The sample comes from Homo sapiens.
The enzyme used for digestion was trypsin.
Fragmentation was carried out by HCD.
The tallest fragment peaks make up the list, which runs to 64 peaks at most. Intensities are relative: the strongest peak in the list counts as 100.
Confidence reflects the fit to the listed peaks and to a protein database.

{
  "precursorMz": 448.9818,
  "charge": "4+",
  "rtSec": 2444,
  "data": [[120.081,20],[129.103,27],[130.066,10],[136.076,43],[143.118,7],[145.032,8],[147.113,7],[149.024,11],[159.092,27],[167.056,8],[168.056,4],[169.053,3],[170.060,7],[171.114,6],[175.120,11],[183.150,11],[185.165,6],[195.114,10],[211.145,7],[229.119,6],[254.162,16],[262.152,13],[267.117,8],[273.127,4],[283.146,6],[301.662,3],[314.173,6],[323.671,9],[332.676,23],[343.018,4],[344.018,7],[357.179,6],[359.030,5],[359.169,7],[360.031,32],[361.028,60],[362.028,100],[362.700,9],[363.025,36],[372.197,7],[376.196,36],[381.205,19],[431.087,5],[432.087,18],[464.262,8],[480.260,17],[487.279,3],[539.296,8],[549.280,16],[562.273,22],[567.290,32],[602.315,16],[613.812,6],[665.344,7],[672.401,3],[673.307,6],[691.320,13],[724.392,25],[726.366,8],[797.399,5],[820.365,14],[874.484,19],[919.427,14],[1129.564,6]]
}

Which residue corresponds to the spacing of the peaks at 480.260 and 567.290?
The gap equals 87.030 and corresponds to serine (S), which has a residue mass of 87.032.

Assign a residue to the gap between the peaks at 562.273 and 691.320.
Delta = 129.047; match: glutamate (E) (residue mass 129.043).

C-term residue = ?
Arginine, R.

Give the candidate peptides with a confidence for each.
RPPESPPIVEEWNSR
Confidence: very high

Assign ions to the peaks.
ion	m/z
imm. W	159.092
y1+	175.120
b2+	254.162
y2+	262.152
y4-NH3++	273.127
b6-H2O++	323.671
b6++	332.676
y3-NH3+	359.169
b7-H2O++	372.197
y3+	376.196
b7++	381.205
b4+	480.260
b9++	487.279
a5+	539.296
b5-H2O+	549.280
y4+	562.273
b5+	567.290
y10++	613.812
y5-H2O+	673.307
y5+	691.320
y6+	820.365
b8+	874.484
y7+	919.427
y9+	1129.564

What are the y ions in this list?
y1, y2, y3, y4, y5, y6, y7, y9 and y10.